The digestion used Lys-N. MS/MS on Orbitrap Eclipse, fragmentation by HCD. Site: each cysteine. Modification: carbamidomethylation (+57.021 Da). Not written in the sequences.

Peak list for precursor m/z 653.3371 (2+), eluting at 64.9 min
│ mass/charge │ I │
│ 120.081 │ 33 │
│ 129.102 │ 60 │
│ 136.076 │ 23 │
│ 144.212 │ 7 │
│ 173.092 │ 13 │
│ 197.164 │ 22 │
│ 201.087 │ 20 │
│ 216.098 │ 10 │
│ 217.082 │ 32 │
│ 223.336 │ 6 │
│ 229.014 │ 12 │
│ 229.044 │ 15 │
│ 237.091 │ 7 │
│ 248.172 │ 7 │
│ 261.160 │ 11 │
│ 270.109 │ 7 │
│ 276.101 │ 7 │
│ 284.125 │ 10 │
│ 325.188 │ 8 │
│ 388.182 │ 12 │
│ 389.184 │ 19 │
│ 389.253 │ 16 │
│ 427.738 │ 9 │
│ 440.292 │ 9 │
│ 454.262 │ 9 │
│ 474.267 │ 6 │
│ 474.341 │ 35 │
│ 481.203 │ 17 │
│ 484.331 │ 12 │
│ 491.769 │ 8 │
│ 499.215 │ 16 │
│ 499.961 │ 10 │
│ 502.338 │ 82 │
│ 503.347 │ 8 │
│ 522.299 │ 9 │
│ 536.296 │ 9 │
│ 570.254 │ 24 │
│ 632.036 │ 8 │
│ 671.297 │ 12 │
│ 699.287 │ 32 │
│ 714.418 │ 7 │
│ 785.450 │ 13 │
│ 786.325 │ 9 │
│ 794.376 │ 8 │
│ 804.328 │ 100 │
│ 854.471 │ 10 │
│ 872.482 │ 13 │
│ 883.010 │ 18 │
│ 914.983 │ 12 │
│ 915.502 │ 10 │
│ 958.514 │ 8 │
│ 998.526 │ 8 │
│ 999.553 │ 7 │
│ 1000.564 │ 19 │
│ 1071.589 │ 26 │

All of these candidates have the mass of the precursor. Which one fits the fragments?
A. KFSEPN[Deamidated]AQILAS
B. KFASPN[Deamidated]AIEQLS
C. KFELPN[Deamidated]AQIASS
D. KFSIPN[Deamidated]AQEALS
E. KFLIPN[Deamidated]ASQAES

KFLIPN[Deamidated]ASQAES, option E. The number of matched b and y ions is 1 for A, 0 for B, 0 for C, 0 for D and 9 for E.

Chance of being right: 98%
What each peak is: 120.081 [immonium F] | 173.092 [int AE-CO] | 201.087 [int AE] | 216.098 [int SQ] | 217.082 [y2-H2O] | 248.172 [a2] | 261.160 [int FL] | 284.125 [int PN[Deamidated]A] | 389.253 [b3] | 427.738 [b8-H2O 2+] | 474.341 [a4] | 484.331 [b4-H2O] | 491.769 [b9-H2O 2+] | 499.215 [int PN[Deamidated]ASQ] | 502.338 [b4] | 536.296 [b10 2+] | 570.254 [int PN[Deamidated]ASQA] | 714.418 [b6] | 785.450 [b7] | 786.325 [y8-H2O] | 804.328 [y8] | 854.471 [b8-H2O] | 872.482 [b8] | 1000.564 [b9] | 1071.589 [b10]